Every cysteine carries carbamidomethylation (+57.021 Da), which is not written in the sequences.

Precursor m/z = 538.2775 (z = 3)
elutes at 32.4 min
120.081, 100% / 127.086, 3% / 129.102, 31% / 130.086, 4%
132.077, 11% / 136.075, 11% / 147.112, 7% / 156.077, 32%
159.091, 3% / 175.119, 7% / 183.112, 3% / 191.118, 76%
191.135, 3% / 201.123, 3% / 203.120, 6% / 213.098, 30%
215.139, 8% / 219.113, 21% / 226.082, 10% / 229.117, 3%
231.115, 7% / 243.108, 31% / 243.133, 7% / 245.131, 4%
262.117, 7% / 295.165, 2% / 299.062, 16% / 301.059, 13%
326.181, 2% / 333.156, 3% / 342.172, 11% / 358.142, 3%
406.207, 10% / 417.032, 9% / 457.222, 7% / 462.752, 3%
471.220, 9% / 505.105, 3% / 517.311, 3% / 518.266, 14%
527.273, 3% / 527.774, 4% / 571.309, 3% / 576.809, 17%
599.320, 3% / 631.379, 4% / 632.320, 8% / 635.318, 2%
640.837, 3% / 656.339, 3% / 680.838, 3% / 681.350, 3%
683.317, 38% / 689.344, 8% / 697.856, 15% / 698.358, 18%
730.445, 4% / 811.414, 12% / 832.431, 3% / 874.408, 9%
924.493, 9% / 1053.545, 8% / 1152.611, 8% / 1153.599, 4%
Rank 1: AFNQVEIKPEMIGH
Estimated confidence: 99%
Also possible: -
Molecular formula: C72H113N19O21S
Monoisotopic mass: 1611.8079 Da
Precursor error: +1.7 ppm
Share of listed intensity explained: 72%
Backbone bonds with an ion: 11 of 13
Precursor neutral mass: 1611.811 Da
Cleavage: one end was not made by the enzyme
Peak labels: Imm-F = 120.08, y1+ = 156.08, a2+ = 191.12, y2+ = 213.10, int. EI-CO = 215.14, b2+ = 219.11, y4++ = 229.12, int. NQ = 243.11, int. EI = 243.13, int. MI = 245.13, int. FN = 262.12, y3+ = 326.18, b3+ = 333.16, int. PEM = 358.14, y7++ = 406.21, y4+ = 457.22, y8++ = 462.75, int. NQVE = 471.22, y9-H2O++ = 518.27, y9++ = 527.27, y9++ 13C = 527.77, y10++ = 576.81, y11-NH3++ = 632.32, b11-H2O++ = 635.32, y11++ = 640.84, y6+ = 683.32, y12-NH3++ = 689.34, y12++ = 697.86, y12++ 13C = 698.36, y7+ = 811.41, y8+ = 924.49, y9+ = 1053.55, y10+ = 1152.61

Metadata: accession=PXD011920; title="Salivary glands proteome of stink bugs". Sample conditions: material: salivary glands (mature females); extract: soluble protein, trypsin digest. Digestion enzyme: trypsin. The instrument used was Q Exactive Plus.